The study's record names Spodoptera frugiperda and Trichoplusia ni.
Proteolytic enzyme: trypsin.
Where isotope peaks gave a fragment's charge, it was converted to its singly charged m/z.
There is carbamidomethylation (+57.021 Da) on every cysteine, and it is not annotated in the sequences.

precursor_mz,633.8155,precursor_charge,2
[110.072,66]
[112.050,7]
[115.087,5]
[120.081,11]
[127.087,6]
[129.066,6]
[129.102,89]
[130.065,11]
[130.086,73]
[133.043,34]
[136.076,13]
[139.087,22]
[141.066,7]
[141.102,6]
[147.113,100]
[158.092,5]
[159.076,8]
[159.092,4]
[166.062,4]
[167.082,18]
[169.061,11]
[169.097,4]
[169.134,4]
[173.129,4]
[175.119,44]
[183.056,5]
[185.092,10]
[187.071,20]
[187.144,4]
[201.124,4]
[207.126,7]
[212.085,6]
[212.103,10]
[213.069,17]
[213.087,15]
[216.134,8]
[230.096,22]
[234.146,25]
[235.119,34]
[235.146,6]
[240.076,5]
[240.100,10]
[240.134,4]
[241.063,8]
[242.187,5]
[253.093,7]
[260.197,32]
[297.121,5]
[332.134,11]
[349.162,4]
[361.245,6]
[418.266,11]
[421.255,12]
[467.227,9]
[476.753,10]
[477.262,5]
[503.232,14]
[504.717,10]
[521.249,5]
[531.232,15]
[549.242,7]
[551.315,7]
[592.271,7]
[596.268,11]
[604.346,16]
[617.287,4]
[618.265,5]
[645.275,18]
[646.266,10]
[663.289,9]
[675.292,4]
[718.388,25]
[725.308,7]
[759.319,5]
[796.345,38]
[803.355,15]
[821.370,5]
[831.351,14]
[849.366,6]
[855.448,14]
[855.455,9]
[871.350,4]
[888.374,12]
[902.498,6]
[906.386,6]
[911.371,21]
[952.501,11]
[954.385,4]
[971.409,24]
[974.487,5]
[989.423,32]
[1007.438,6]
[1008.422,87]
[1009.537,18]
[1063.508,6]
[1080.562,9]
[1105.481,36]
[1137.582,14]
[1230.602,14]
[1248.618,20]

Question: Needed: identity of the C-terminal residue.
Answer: Lysine, i.e. K.

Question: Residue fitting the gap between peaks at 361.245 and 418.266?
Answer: A gap of 57.021 fits glycine (G), residue mass 57.021.

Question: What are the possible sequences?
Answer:
  EGAGPHNWGTLK, 99%

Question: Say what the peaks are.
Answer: 147.113 y1 | 260.197 y2 | 361.245 y3 | 418.266 y4 | 604.346 y5 | 718.388 y6 | 855.448 y7 | 952.501 y8 | 476.753 y8++ | 1080.562 y10 | 1137.582 y11 | 187.071 b2 | 549.242 b6 | 663.289 b7 | 849.366 b8 | 906.386 b9 | 1007.438 b10 | 129.102 y1-H2O | 130.086 y1-NH3 | 242.187 y2-H2O | 169.061 b2-H2O | 240.100 b3-H2O | 297.121 b4-H2O | 531.232 b6-H2O | 645.275 b7-H2O | 831.351 b8-H2O | 888.374 b9-H2O | 989.423 b10-H2O | 159.076 a2 | 521.249 a6 | 821.370 a8 | 349.162 int(PHN) | 110.072 imm(H) | 159.092 imm(W)

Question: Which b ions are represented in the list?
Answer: b2, b6, b7, b8, b9 and b10.

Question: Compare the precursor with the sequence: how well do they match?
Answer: Error in ppm: +0.9 (calculated m/z 633.8149).

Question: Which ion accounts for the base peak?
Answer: m/z 147.113 is y1: the last residue (K), charge 1+.